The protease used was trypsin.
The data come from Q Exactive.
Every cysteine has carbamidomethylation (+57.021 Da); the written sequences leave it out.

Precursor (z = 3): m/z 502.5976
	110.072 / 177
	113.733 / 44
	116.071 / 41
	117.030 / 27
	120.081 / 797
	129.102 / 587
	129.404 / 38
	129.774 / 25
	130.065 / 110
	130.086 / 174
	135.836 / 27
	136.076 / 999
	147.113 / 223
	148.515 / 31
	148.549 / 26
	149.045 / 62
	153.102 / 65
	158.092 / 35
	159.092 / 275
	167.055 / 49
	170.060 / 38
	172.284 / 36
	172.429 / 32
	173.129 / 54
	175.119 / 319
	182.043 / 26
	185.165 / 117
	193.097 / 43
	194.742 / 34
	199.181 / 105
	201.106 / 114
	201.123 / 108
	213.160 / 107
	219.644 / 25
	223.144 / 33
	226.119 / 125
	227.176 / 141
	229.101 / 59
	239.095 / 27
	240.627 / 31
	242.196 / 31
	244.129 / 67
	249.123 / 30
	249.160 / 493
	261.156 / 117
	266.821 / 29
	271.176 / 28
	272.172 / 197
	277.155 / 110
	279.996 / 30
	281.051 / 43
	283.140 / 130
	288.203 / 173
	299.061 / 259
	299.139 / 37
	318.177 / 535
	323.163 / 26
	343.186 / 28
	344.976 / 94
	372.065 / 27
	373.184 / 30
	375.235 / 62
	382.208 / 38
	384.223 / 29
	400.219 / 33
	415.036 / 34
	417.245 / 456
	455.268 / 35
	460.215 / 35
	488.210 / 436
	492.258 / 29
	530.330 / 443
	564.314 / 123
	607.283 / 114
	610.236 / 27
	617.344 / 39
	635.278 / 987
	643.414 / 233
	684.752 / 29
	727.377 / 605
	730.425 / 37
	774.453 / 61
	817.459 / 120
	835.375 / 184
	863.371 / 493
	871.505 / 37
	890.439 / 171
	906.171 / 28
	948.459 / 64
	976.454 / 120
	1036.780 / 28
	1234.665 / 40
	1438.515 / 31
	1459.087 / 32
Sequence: DRSEFPMILVGNK
How sure: 0.99
PTMs: none
Formula: C66H108N18O20S
Mass error: +0.1 ppm
Intensity explained: 48%
Bonds covered: 9 of 12
Fragment matches: immonium F (120.081); y1-H2O (129.102); y1-NH3 (130.086); y1 (147.113); y2-NH3 (244.129); y2 (261.156); y3 (318.177); int RSE (373.184); int LVGN (384.223); y4-NH3 (400.219); y4 (417.245); int PMIL (455.268); a4 (460.215); b4 (488.210); y5 (530.330); a5 (607.283); b5 (635.278); y6 (643.414); y7 (774.453); a7 (835.375); b7 (863.371); y8 (871.505); a8 (948.459); b8 (976.454)